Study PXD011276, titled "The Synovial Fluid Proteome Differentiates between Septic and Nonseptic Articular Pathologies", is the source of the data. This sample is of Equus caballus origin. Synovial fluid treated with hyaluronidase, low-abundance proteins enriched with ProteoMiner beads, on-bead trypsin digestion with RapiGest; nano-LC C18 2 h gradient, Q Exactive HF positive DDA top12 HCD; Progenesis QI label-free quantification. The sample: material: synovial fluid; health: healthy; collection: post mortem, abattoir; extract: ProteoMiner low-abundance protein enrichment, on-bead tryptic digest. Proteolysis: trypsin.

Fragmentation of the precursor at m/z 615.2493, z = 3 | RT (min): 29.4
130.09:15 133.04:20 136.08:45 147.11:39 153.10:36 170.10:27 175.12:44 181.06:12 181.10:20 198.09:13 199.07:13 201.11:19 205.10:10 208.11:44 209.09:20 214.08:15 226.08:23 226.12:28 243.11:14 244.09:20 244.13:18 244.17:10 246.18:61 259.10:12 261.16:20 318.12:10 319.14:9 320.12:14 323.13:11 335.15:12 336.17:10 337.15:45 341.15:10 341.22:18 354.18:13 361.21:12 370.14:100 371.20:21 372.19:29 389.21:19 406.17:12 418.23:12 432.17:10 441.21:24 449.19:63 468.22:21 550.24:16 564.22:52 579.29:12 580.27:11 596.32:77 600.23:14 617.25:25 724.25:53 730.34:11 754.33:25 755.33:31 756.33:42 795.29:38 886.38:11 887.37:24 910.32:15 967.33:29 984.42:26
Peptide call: [+57.0215]-NSDKDIFGDAC[+57.0215]DNC[+57.0215]R (prob. 0.75); alternatively something else (prob. 0.25)
Neutral mass: 1842.726 Da
Annotated peaks: 133.04: Imm-C(cam) | 175.12: y1 | 244.09: internal GDA | 259.10: b2 | 318.12: y2-NH3 | 320.12: internal FGD | 335.15: y2 | 432.17: y3-NH3 | 449.19: y3 | 564.22: y4 | 600.23: b5-NH3 | 617.25: b5 | 724.25: y5 | 730.34: b6 | 795.29: y6 | 910.32: y7 | 967.33: y8